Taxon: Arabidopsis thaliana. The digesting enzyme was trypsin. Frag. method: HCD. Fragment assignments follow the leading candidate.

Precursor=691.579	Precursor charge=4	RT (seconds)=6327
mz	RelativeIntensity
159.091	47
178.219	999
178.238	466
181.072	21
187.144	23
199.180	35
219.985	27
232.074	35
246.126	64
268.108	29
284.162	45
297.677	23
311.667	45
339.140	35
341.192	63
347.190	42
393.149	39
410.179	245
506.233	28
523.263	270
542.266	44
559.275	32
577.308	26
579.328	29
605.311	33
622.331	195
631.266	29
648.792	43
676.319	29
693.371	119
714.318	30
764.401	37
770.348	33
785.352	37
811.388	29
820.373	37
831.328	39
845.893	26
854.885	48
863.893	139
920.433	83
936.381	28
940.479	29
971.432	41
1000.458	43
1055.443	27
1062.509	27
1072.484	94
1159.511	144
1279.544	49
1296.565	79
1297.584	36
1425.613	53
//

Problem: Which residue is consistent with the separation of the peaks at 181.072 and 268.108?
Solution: That is a gap of 87.036, so it matches serine (S) (residue mass 87.032).

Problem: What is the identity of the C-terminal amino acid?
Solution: That is lysine (K).

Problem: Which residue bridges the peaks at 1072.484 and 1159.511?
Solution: The step is 87.027; serine (S) has residue mass 87.032 and matches it.

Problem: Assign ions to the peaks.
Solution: 159.09 (W immonium) | 181.07 (b1+) | 232.07 (int. AC(cam)) | 268.11 (b2+) | 311.67 (b6++) | 339.14 (b3+) | 341.19 (y3+) | 347.19 (b7++) | 410.18 (b4+) | 523.26 (b5+) | 542.27 (y5+) | 622.33 (b6+) | 648.79 (y11++) | 693.37 (b7+) | 764.40 (b8+) | 770.35 (b21+++) | 785.35 (y7+) | 820.37 (y14++) | 854.89 (y15-H2O++) | 863.89 (y15++) | 920.43 (y16++) | 971.43 (y8+) | 1000.46 (y17++) | 1055.44 (y9-NH3+) | 1072.48 (y9+) | 1159.51 (y10+) | 1279.54 (y11-NH3+) | 1296.57 (y11+) | 1425.61 (y12+)

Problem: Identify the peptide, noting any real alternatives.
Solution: (carb)-HSAALVAAC(cam)ISTIEHSTWNESNHGK
Certainty: fairly confident
Alternatives: -

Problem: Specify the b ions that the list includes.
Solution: b1, b2, b3, b4, b5, b6, b7, b8 and b21.